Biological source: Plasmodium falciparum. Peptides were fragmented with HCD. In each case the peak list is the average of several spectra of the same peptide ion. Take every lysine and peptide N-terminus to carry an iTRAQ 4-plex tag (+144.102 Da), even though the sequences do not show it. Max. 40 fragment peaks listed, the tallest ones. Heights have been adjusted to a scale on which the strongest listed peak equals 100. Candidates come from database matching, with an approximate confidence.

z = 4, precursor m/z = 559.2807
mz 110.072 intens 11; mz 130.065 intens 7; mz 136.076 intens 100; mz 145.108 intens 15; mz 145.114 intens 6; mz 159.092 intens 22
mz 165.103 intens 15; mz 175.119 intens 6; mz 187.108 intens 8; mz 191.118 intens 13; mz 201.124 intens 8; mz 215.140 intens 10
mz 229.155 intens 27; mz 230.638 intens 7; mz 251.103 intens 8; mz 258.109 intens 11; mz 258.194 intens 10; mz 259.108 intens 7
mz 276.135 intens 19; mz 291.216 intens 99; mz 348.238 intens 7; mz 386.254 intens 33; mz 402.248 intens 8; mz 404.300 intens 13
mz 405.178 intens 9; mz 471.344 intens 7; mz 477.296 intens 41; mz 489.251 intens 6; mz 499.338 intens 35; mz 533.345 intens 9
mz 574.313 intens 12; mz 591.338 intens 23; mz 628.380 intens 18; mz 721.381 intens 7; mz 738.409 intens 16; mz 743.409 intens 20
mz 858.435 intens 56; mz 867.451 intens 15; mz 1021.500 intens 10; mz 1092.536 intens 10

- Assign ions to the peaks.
  291.216 y1 +K, 477.296 y2 +W, 591.338 y3 +N, 738.409 y4 +F, 867.451 y5 +E, 258.194 b1 +L, 386.254 b2 +Q, 499.338 b3 +L, 628.380 b4 +E, 743.409 b5 +D, 858.435 b6 +D, 1021.500 b7 +Y, 1092.536 b8 +A, 230.638 y2-NH3++, 574.313 y3-NH3, 721.381 y4-NH3, 489.251 y6-H2O++, 471.344 a3, 258.109 int. QE, 276.135 int. FQ, 405.178 int. FQE, 136.076 immonium Y, 159.092 immonium W, 145.108 tag ion

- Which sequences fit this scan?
  LQLEDDYAFQEFNWK
Confidence in the match: confident, 99%

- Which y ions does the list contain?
  y1, y2, y3, y4 and y5.

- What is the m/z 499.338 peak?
  At m/z 499.338: b3, corresponding to the first 3 residues (LQL), charge 1+.

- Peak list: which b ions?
  b1, b2, b3, b4, b5, b6, b7 and b8.